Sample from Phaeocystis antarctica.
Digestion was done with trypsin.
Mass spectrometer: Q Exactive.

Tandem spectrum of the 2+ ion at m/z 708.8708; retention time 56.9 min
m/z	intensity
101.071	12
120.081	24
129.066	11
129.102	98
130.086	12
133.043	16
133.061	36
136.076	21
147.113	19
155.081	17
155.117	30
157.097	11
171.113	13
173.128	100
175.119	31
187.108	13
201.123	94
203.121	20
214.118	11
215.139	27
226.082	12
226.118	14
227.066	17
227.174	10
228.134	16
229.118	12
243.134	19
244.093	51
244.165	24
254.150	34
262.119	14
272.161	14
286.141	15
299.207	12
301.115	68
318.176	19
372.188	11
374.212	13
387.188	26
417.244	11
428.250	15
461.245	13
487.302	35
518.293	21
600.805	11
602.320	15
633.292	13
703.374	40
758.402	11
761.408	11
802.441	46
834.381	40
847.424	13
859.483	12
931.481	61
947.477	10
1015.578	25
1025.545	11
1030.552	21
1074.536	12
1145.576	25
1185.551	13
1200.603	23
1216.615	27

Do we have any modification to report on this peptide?
None to report.

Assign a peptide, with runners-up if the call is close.
SLADVEVTDIAQR, 0.99

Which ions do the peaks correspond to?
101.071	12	immonium Q
120.081	24	unassigned
129.066	11	unassigned
129.102	98	unassigned
130.086	12	unassigned
133.043	16	unassigned
133.061	36	unassigned
136.076	21	unassigned
147.113	19	unassigned
155.081	17	unassigned
155.117	30	unassigned
157.097	11	unassigned
171.113	13	unassigned
173.128	100	a_2
175.119	31	y_1
187.108	13	unassigned
201.123	94	b_2
203.121	20	unassigned
214.118	11	unassigned
215.139	27	unassigned
226.082	12	unassigned
226.118	14	unassigned
227.066	17	unassigned
227.174	10	unassigned
228.134	16	unassigned
229.118	12	unassigned
243.134	19	unassigned
244.093	51	unassigned
244.165	24	a_3
254.150	34	b_3-H2O
262.119	14	unassigned
272.161	14	b_3
286.141	15	internal ADV
299.207	12	unassigned
301.115	68	unassigned
318.176	19	unassigned
372.188	11	unassigned
374.212	13	y_3
387.188	26	b_4
417.244	11	unassigned
428.250	15	unassigned
461.245	13	unassigned
487.302	35	y_4
518.293	21	unassigned
600.805	11	unassigned
602.320	15	y_5
633.292	13	unassigned
703.374	40	y_6
758.402	11	unassigned
761.408	11	unassigned
802.441	46	y_7
834.381	40	unassigned
847.424	13	unassigned
859.483	12	unassigned
931.481	61	y_8
947.477	10	unassigned
1015.578	25	unassigned
1025.545	11	unassigned
1030.552	21	y_9
1074.536	12	unassigned
1145.576	25	y_10
1185.551	13	unassigned
1200.603	23	unassigned
1216.615	27	y_11